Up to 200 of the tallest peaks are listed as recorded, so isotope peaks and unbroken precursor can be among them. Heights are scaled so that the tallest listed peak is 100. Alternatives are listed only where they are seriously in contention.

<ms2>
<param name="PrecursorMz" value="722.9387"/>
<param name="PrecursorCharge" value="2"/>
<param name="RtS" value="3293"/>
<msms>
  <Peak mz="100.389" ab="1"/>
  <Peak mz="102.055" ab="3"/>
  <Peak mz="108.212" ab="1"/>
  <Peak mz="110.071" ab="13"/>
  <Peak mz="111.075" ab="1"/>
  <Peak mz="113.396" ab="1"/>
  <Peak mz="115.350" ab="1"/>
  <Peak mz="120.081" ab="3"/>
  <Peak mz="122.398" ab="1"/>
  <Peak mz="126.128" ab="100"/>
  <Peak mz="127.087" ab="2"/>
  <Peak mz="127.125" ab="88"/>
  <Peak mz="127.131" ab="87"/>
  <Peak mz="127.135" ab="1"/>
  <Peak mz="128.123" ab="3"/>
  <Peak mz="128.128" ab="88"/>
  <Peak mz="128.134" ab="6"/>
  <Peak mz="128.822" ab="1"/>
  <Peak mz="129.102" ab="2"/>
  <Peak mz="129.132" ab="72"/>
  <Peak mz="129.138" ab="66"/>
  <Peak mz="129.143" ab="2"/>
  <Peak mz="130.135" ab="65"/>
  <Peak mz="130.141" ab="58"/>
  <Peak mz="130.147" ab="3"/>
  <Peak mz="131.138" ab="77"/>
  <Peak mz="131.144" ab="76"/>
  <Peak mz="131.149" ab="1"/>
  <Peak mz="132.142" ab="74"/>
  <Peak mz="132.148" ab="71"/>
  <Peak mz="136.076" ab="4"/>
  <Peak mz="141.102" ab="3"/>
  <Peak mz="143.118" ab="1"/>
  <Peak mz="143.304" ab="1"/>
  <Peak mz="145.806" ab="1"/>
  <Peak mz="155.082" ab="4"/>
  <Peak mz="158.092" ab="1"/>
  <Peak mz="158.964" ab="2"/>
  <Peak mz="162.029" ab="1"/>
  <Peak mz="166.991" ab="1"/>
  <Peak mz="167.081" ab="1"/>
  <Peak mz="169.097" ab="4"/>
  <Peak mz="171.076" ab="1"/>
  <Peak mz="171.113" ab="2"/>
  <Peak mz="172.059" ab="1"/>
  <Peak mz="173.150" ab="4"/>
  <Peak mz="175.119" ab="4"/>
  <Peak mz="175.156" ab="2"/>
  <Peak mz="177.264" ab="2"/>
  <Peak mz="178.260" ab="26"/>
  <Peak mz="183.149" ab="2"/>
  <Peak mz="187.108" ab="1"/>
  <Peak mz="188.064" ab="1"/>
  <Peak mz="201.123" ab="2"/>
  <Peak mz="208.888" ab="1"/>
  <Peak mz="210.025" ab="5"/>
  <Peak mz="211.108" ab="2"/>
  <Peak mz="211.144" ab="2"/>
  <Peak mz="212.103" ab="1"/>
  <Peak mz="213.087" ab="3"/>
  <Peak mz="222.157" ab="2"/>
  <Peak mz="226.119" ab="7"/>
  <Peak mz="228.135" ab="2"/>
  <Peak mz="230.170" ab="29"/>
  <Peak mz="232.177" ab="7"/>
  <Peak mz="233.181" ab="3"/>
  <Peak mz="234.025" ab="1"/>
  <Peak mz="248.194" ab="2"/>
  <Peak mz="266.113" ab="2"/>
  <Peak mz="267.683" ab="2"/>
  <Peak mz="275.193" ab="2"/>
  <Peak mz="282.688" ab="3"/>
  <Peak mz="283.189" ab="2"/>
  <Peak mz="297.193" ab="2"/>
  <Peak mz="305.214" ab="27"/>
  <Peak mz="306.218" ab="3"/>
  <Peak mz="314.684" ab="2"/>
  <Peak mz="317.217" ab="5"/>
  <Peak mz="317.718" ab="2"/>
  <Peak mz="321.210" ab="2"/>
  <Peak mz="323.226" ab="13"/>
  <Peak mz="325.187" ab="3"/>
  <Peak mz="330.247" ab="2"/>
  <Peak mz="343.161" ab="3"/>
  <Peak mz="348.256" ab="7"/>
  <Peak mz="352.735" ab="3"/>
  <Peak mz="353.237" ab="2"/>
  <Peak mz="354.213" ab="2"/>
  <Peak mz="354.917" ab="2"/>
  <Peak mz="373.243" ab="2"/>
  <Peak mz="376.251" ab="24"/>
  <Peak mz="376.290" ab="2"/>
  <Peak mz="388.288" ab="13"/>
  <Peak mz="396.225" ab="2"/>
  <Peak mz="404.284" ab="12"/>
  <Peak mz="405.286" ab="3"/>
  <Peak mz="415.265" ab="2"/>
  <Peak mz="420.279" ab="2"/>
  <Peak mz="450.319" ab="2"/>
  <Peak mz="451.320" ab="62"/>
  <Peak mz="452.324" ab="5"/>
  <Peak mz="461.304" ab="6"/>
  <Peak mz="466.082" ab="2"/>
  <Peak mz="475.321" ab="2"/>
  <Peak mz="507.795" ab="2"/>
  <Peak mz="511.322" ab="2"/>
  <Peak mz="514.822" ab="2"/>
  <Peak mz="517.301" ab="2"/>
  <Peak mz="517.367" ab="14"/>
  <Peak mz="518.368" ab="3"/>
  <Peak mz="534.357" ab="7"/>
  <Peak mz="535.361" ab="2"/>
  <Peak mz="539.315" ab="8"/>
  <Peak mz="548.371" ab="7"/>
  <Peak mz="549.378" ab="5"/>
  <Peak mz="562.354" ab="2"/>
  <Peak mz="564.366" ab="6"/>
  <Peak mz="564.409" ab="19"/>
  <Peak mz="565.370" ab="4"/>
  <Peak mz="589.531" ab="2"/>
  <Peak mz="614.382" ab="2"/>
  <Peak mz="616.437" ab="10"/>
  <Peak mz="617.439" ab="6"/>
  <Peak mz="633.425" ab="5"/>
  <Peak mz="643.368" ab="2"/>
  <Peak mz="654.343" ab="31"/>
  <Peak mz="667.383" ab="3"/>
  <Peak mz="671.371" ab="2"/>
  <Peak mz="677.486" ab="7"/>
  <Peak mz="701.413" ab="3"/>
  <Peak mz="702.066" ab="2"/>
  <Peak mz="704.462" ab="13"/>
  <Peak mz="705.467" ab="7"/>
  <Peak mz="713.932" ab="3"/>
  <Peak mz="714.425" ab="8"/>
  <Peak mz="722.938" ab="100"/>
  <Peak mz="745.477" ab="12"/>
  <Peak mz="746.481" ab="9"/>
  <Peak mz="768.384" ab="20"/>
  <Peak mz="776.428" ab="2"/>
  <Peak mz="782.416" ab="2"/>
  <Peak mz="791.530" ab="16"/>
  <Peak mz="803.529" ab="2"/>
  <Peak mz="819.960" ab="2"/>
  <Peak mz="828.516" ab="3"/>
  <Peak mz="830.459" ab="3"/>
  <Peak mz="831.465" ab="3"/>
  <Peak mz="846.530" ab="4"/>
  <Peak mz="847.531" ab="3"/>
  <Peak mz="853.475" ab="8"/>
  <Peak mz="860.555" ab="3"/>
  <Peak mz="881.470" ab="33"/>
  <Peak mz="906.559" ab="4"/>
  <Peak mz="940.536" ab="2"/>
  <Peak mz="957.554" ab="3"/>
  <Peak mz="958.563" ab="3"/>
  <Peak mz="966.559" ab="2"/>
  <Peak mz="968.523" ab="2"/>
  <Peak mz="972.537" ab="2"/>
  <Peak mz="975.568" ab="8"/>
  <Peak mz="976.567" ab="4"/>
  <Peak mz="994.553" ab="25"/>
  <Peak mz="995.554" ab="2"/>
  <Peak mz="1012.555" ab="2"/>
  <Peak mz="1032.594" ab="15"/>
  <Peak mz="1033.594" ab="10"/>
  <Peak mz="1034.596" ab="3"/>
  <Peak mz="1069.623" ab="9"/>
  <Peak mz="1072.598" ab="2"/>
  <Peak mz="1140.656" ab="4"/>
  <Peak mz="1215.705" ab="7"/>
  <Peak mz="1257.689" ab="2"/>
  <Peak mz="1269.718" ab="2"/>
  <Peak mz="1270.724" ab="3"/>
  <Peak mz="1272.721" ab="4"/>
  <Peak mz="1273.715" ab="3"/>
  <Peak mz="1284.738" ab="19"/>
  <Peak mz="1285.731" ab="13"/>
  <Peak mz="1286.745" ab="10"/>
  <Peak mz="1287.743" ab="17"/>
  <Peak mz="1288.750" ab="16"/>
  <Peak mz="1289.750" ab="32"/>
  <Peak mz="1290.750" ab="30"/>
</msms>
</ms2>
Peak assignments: 451.32 = y1, 564.41 = y2, 677.49 = y3, 791.53 = y4, 906.56 = y5, 1069.62 = y6, 376.25 = b1, 539.32 = b2, 654.34 = b3, 768.38 = b4, 881.47 = b5, 994.55 = b6, 348.26 = a1, 511.32 = a2, 853.48 = a5, 966.56 = a6, 713.93 = precursor-H2O^2+, 714.43 = precursor-NH3^2+, 722.94 = precursor^2+, 343.16 = int. N(deam)NL, 136.08 = imm. Y, 305.21 = intact tag, 126.13 = tag reporter, 127.13 = tag reporter, 127.13 = tag reporter, 127.14 = tag reporter, 128.12 = tag reporter, 128.13 = tag reporter, 128.13 = tag reporter, 129.13 = tag reporter, 129.14 = tag reporter, 129.14 = tag reporter, 130.14 = tag reporter, 130.14 = tag reporter, 130.15 = tag reporter, 131.14 = tag reporter, 131.14 = tag reporter, 131.15 = tag reporter, 132.14 = tag reporter, 132.15 = tag reporter, 306.22 = intact tag 13C, 452.32 = y1 13C, 995.55 = b6 13C
Proposed peptide: (tmtpro)-AYN(deam)NLIK(tmtpro), probability 99%
Chemical formula: C54[13C]14H111N11[15N]4O18 | Monoisotopic mass: 1443.8583 Da | Precursor error: +3.2 ppm | Matched intensity: 68% | Backbone bonds with an ion: 6 of 6 | Taxon: Mus musculus | Neutral mass: 1443.863 Da

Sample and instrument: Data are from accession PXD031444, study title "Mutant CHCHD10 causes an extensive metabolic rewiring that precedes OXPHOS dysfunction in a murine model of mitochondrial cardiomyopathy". The sample material stems from Mus musculus. Sample conditions: material: heart. Enzyme: trypsin. MS instrument: Orbitrap Fusion Lumos | fragmentation: HCD.